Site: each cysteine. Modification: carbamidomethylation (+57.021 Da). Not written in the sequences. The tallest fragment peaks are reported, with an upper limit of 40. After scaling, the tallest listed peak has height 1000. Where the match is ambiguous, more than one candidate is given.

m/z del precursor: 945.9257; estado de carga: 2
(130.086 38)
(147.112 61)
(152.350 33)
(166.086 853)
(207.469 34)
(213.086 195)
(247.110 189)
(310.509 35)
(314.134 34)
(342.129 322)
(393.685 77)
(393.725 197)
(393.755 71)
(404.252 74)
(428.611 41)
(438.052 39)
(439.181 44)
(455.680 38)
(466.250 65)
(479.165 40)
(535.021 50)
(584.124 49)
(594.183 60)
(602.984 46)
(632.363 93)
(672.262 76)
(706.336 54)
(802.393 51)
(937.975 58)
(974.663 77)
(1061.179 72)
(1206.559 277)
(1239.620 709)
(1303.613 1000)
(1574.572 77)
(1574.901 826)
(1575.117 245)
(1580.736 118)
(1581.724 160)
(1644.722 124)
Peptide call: VM[Oxidation]PDEPPNM[Oxidation]TDVEGSIK
Confidence: high, 90%
Modifications: oxidation on M2 and oxidation on M9 | Elemental formula: C78H127N19O31S2 | Monoisotopic mass: 1889.8387 Da | Precursor mass error: -1.0 ppm | Explained intensity: 47% | Cleavages seen: 6 of 16 | From protein: Putative tropomodulin (G4VJX4) | Measured neutral mass: 1889.837 Da | Order not shown by the fragments: V1-M2, P3-E5, P7-D11, V12-E13, G14-I16
Fragment matches: 130.086 y1-NH3; 147.112 y1; 247.110 b2; 342.129 internal PDE; 404.252 y4; 439.181 internal PDEP; 632.363 y6; 672.262 internal PPNM[Oxidation]TD; 1206.559 y11; 1239.620 y12-CH4SO; 1303.613 y12; 1580.736 y15-CH4SO; 1644.722 y15

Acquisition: Sample from Schistosoma mansoni. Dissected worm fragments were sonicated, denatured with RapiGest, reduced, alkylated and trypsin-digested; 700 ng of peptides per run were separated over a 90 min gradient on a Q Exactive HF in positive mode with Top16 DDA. Sample conditions: material: esophageal fragment of adult worm; time: adult, 45 days after mouse infection. For digestion, trypsin was used. Instrument of acquisition: Q Exactive HF.